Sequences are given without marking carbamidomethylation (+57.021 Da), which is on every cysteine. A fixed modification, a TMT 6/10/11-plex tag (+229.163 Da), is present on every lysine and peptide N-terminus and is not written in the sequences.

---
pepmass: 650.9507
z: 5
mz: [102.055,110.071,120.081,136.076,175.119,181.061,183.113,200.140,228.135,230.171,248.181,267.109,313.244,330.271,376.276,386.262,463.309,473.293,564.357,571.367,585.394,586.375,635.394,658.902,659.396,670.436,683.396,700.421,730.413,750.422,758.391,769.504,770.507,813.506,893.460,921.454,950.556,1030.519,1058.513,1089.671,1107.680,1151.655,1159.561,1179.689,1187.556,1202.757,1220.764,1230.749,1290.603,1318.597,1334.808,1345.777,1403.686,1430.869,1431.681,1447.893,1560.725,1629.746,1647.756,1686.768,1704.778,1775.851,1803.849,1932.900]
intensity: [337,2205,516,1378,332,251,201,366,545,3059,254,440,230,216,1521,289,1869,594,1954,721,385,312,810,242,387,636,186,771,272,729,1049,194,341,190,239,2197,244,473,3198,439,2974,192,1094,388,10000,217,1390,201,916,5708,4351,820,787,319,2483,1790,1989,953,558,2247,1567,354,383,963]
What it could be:
1. EGNDLYHEMIESGVINLKDATSK [99%]
Molecular formula: C133[13C]12H235N32[15N]3O46S
Calculated mass: 3249.7160 Da
Precursor error: +0.3 ppm
Intensity explained: 90%
Bond coverage: 18 of 22
Protein's organism: Homo sapiens
Peak labels: [(102.055, "E immonium"), (110.071, "H immonium"), (136.076, "Y immonium"), (200.140, "int IN-CO"), (228.135, "int IN"), (230.171, "whole tag"), (267.109, "int HE"), (376.276, "y1"), (463.309, "y2"), (473.293, "int KD"), (564.357, "y3"), (585.394, "int NLK"), (586.375, "int LKD"), (635.394, "y4"), (658.902, "y8-H2O++"), (659.396, "y8-NH3++"), (700.421, "int NLKD"), (750.422, "y5"), (758.391, "b5"), (893.460, "a6"), (921.454, "b6"), (1030.519, "a7"), (1058.513, "b7"), (1089.671, "y6-H2O"), (1107.680, "y6"), (1159.561, "a8"), (1187.556, "b8"), (1202.757, "y7-H2O"), (1220.764, "y7"), (1290.603, "a9"), (1318.597, "b9"), (1334.808, "y8"), (1403.686, "a10"), (1430.869, "y9-NH3"), (1431.681, "b10"), (1447.893, "y9"), (1560.725, "b11"), (1629.746, "b12-H2O"), (1647.756, "b12"), (1686.768, "b13-H2O"), (1704.778, "b13"), (1775.851, "a14"), (1803.849, "b14")]

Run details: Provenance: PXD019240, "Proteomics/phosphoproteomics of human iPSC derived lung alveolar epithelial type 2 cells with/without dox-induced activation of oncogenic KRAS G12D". Source organism: Homo sapiens. Sample details: strain: iPSC line with NKX2-1 GFP and SFTPC tdTomato reporters; material: iPSC-derived alveolar epithelial type 2 cells; genotype: doxycycline-inducible KRAS G12D in AAVS1; extract: whole proteome; tmt mix: doxycycline vs vehicle. The protease used was trypsin. The spectra were recorded on Q Exactive HF-X. These are deconvoluted peaks, so an ion of higher charge, the precursor included, can appear at its 1+ m/z.